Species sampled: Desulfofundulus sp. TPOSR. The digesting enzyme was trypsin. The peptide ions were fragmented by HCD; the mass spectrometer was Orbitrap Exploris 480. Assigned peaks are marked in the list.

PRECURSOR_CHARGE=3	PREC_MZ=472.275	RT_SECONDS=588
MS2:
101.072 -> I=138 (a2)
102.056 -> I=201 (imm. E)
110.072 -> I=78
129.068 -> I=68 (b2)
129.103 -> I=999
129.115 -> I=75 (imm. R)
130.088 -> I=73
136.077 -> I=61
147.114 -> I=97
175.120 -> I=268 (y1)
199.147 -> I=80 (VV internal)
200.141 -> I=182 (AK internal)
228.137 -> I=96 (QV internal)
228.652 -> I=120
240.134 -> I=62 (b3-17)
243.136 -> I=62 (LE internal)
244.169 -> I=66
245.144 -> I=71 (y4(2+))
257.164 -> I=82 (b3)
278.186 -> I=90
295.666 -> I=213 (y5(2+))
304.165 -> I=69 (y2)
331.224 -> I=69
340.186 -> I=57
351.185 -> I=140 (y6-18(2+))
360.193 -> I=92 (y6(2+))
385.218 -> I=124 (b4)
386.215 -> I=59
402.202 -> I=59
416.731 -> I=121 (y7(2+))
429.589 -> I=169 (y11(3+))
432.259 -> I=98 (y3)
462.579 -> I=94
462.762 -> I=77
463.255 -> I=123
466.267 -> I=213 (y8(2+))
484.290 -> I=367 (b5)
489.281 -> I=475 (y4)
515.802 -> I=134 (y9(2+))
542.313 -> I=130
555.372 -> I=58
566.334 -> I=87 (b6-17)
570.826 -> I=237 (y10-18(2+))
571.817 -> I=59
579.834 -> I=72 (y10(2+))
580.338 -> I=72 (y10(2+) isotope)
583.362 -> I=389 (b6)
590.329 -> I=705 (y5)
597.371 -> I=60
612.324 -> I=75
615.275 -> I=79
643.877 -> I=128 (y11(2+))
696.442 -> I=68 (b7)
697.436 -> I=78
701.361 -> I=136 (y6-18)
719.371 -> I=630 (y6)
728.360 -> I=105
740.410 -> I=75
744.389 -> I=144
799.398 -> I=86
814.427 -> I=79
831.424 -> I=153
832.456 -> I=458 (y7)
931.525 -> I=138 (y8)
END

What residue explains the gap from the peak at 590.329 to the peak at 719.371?
The two peaks differ by 129.042; this matches glutamate (E), residue mass 129.043.

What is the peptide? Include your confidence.
1. GAKQVVLETGKER, 99%